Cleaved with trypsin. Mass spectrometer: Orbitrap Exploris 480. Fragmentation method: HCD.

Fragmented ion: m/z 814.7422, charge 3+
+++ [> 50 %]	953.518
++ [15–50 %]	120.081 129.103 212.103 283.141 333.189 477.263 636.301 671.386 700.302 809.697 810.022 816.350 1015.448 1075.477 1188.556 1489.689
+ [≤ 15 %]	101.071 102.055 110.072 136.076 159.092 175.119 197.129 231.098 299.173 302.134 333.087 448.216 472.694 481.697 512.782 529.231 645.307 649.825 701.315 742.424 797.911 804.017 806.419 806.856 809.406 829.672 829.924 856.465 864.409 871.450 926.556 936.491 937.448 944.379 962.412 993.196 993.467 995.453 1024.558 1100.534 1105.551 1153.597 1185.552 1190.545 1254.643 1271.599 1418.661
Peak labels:
175.119	y1
671.386	y6
742.424	y7
856.465	y8
953.518	y9
477.263	y9^2
1024.558	y10
512.782	y10^2
1153.597	y11
1254.643	y12
481.697	b8^2
1075.477	b9
1188.556	b10
645.307	b11^2
1418.661	b12
1489.689	b13
936.491	y9-17
944.379	b8-18
472.694	b8-18^2
529.231	b9-18^2
1271.599	b11-18
636.301	b11-18^2
701.315	b12-17^2
197.129	int(PV)
212.103	int(PN)
231.098	int(TE)
283.141	int(APN)
302.134	int(TEA)
101.071	immonium Q
102.055	immonium E
Match: (+42.01)-AAEM(+15.99)ERESLITEAPNAPVTAQR (0.90)
PTMs: acetylation on the N-terminus and oxidation on M4
Molecular formula: C101H168N30O38S
Monoisotopic mass: 2441.1857 Da
Explained intensity: 55%
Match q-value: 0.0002